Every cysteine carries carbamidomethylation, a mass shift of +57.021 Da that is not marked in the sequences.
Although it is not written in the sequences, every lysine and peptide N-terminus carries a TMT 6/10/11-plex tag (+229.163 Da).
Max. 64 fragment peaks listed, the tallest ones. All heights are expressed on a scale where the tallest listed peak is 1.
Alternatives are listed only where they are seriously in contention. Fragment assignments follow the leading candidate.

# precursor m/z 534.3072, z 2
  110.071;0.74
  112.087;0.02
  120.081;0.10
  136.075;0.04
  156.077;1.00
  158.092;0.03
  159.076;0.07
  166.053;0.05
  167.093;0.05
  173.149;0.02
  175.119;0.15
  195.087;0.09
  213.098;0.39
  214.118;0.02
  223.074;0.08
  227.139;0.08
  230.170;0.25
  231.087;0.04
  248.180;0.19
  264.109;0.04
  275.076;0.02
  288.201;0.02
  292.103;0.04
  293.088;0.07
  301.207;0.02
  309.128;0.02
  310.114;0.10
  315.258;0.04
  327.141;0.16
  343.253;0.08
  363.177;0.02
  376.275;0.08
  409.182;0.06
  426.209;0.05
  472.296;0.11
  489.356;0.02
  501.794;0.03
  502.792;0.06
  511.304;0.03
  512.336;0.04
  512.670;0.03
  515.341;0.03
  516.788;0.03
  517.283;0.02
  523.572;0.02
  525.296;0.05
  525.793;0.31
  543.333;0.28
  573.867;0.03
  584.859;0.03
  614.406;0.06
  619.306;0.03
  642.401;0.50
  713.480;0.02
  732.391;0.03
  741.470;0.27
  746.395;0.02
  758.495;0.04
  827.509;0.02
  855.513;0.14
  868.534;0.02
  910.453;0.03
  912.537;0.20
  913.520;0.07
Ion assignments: 110.071 -> Imm-H, 156.077 -> y1, 195.087 -> y2-H2O, 213.098 -> y2, 214.118 -> internal VN, 230.170 -> intact tag, 309.128 -> y3-H2O, 310.114 -> y3-NH3, 315.258 -> a1, 327.141 -> y3, 343.253 -> b1, 409.182 -> y4-NH3, 426.209 -> y4, 472.296 -> b2, 515.341 -> a3, 525.296 -> p-H2O^2+, 525.793 -> p-NH3^2+, 543.333 -> b3, 614.406 -> a4, 642.401 -> b4, 713.480 -> a5, 741.470 -> b5, 855.513 -> b6, 912.537 -> b7
Call: LEAVVNGH (prob. 0.99)
Modified residues: only the fixed ones | Molecular formula: C44[13C]4H79N12[15N]O14 | Monoisotopic mass: 1066.5974 Da | Error: +2.3 ppm | Matched intensity: 73% | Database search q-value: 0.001 | From protein: Osmotically inducible protein OsmC (DQK91_04520, A0A6P1ZK12) | Residues: 14-21 | Protein's organism: Oceanidesulfovibrio marinus | Precursor neutral mass: 1066.600 Da | Peptide ends: one end was not made by the enzyme | Residues whose order the peaks leave open: none

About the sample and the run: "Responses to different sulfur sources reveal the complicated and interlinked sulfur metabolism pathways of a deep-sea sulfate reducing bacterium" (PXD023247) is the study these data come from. Sample origin: Oceanidesulfovibrio marinus. The sample: run type: fraction series; strain: CS1; material: cells. The peptides come from proteins digested with trypsin. Note that the data were acquired on Q Exactive Plus with HCD fragmentation.